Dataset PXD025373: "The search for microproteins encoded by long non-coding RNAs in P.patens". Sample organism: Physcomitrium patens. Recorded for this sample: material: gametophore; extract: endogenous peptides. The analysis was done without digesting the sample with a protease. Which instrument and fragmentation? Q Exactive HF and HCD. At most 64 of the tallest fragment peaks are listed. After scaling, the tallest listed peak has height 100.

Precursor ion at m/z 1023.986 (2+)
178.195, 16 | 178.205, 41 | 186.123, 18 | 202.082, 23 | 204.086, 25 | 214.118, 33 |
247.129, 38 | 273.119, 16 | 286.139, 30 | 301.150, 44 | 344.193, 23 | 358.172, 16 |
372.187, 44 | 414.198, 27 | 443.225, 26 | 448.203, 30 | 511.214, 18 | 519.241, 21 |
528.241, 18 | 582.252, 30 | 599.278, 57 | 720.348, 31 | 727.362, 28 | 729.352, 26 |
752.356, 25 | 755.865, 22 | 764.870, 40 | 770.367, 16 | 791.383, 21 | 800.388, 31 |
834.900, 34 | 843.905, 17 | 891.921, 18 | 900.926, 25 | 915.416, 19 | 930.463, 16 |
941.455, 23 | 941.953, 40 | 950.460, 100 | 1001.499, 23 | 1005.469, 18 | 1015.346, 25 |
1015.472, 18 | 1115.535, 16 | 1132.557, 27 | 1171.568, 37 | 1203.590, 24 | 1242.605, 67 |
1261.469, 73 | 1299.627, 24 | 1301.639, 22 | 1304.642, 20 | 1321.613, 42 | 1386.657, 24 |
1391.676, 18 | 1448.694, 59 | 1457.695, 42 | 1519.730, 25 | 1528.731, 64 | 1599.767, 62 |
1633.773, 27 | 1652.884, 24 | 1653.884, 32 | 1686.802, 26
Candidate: DGLQNAGSTAKQAGSAAASNVE
Assignment confidence: 99%
Close rivals: none close
Modified residues: none; Formula: C81H135N27O35; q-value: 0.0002; Source protein: Uncharacterized protein (LOC112272658, A0A2K1IX92); Organism: Physcomitrium patens; Precursor neutral mass: 2045.957 Da; Order taken from the database: D1-L3, K11-Q12
Ion assignments:
247.13	y2 +VE
448.20	y4 +SN
519.24	y5 +A
1132.56	y12
1203.59	y13 +A
1304.64	y14 +T
1391.68	y15 +S
1448.69	y16 +G
1519.73	y17 +A
1633.77	y18 +N
286.14	b3 +DGL
414.20	b4 +Q
528.24	b5 +N
599.28	b6 +A
915.42	b10
1171.57	b12 +KQ
1242.61	b13 +A
1299.63	b14 +G
1386.66	b15 +S
1457.70	b16 +A
729.35	b16++
1528.73	b17 +A
764.87	b17++
1599.77	b18 +A
800.39	b18++
1686.80	b19 +S
843.91	b19++
900.93	b20++ +N
950.46	b21++ +V
1115.54	y12-NH3
511.21	b5-NH3
582.25	b6-NH3
720.35	b16-H2O++
755.87	b17-H2O++
791.38	b18-H2O++
834.90	b19-H2O++
891.92	b20-H2O++
941.46	b21-H2O++
941.95	b21-NH3++
1015.47	p-NH3++
186.12	internal-NV-CO
202.08	internal-SN
214.12	internal-NV
273.12	internal-ASN
301.15	internal-SNV
372.19	internal-ASNV